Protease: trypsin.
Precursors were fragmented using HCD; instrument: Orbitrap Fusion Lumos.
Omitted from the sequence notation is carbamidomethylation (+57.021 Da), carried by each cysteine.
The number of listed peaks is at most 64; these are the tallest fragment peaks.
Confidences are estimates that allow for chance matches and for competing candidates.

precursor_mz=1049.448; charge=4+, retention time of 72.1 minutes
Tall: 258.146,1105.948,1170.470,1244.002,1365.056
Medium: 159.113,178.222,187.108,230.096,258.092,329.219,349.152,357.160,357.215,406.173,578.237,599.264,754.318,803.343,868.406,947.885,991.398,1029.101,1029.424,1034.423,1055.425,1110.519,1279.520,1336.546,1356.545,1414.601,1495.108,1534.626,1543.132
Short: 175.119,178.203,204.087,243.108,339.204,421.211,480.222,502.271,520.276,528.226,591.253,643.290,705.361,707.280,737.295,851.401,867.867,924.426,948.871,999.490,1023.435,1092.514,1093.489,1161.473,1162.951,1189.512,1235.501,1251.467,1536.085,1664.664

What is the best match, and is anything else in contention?
  SVAVYGQYGGQPCVGNAFETQSCEPTRGCPTEEGCGER (confidence 99%)

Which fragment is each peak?
* 175.12 = y1
* 578.24 = y5
* 707.28 = y6
* 1034.42 = y9
* 1251.47 = y11
* 803.34 = y14 2+
* 867.87 = y15 2+
* 947.89 = y16 2+
* 991.40 = y17 2+
* 1055.43 = y18 2+
* 1105.95 = y19 2+
* 1170.47 = y20 2+
* 1244.00 = y21 2+
* 1279.52 = y22 2+
* 1336.55 = y23 2+
* 1365.06 = y24 2+
* 1414.60 = y25 2+
* 1543.13 = y27 2+
* 1029.10 = y27 3+
* 187.11 = b2
* 258.15 = b3
* 357.22 = b4
* 520.28 = b5
* 705.36 = b7
* 1110.52 = b11
* 1161.47 = y20-H2O 2+
* 1235.50 = y21-NH3 2+
* 1356.55 = y24-NH3 2+
* 1534.63 = y27-NH3 2+
* 339.20 = b4-H2O
* 502.27 = b5-H2O
* 851.40 = b8-NH3
* 1092.51 = b11-H2O
* 1093.49 = b11-NH3
* 159.11 = a2
* 329.22 = a4
* 230.10 = int PC-CO
* 243.11 = int GGQ
* 258.09 = int PC
* 349.15 = int YGQ
* 357.16 = int PCV
* 406.17 = int GQYG
* 528.23 = int PCVGN
* 599.26 = int PCVGNA

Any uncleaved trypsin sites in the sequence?
After R27; 1 in total.

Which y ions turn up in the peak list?
y1, y5, y6, y9, y11, y14, y15, y16, y17, y18, y19, y20, y21, y22, y23, y24, y25 and y27.

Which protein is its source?
Complement component C7 (C7, A0A1D5Q0A8), residues 63 to 100; it is shared, with other genes numbering 1.